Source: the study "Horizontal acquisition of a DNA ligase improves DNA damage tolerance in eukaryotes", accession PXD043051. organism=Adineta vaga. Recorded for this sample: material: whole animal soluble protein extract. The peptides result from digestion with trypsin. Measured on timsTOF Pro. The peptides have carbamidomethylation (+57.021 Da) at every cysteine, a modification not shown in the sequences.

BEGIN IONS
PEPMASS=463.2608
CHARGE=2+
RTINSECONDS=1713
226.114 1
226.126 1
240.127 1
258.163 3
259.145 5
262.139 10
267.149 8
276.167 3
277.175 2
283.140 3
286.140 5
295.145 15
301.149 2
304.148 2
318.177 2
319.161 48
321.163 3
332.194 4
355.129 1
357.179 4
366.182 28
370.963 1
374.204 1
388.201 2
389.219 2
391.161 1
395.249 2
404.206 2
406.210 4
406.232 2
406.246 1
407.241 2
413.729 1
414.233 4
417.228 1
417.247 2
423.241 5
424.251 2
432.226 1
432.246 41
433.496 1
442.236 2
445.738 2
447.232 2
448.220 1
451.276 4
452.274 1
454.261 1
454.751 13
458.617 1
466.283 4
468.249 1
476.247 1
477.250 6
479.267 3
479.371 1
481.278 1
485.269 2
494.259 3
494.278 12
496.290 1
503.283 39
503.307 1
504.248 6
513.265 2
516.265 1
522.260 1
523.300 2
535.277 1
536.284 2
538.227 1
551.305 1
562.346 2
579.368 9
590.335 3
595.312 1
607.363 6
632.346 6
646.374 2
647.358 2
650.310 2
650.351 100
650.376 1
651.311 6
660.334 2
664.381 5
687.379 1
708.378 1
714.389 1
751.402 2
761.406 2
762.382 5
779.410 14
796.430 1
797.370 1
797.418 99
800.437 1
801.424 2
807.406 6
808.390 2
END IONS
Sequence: KFFAIGDK
Reliability: 99%
Theoretical neutral mass: 924.5069 Da; Precursor mass error: +0.2 ppm; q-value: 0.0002; Neutral mass: 924.507 Da; Order not shown by the fragments: none
Peak assignments:
- 650.351: y6
- 797.418: y7
- 319.161: y3
- 432.246: y4
- 503.283: y5
- 366.182: internal-FFA
- 295.145: internal-FF
- 779.410: b7
- 454.751: precursor-NH3++
- 494.278: b4
- 262.139: y2
- 579.368: a5
- 267.149: internal-FF-CO
- 632.346: y6-H2O
- 607.363: b5
- 477.250: b4-NH3
- 664.381: b6
- 423.241: b3
- 259.145: b2-NH3
- 286.140: internal-IGD
- 762.382: b7-NH3
- 406.210: b3-NH3
- 414.233: y4-H2O
- 332.194: internal-FAI
- 466.283: a4
- 357.179: internal-AIGD
- 276.167: b2
- 258.163: b2-H2O
- 590.335: b5-NH3
- 479.267: internal-FFAI
- 761.406: b7-H2O
- 647.358: b6-NH3
- 395.249: a3
- 301.149: y3-H2O
- 389.219: internal-FAIG
- 485.269: y5-H2O
- 646.374: b6-H2O
- 454.261: precursor-H2O++